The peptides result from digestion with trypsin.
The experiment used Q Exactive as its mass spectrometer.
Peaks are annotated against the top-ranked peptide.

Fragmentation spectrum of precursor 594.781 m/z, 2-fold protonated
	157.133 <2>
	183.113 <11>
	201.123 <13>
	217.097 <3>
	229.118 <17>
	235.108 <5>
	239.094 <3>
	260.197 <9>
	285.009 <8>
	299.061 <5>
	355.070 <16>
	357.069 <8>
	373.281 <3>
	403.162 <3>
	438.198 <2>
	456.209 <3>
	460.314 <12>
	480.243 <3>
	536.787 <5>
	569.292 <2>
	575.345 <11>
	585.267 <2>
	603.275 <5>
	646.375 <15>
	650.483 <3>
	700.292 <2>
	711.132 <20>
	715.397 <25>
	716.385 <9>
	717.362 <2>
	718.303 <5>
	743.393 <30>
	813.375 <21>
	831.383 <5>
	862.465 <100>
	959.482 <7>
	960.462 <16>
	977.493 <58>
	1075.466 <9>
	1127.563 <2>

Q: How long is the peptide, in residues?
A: Residue count: 10.

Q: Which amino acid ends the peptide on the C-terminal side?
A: That is lysine (K).

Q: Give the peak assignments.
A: 260.20 -> y(2) | 373.28 -> y(3) | 460.31 -> y(4) | 575.35 -> y(5) | 646.38 -> y(6) | 813.38 -> y(7) | 1075.47 -> y(9) | 229.12 -> b(2) | 715.40 -> y(7)-H3PO4 | 862.47 -> y(8)-H3PO4 | 977.49 -> y(9)-H3PO4 | 718.30 -> b(7)-H3PO4 | 831.38 -> b(8)-H3PO4 | 201.12 -> a(2)

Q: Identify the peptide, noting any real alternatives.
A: {"LDFS(ph)ADSLLK": "99%"}

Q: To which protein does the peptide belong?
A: Glial fibrillary acidic protein (LOC113047237, A0A6P6JXJ1, Carassius auratus), residues 62 to 71.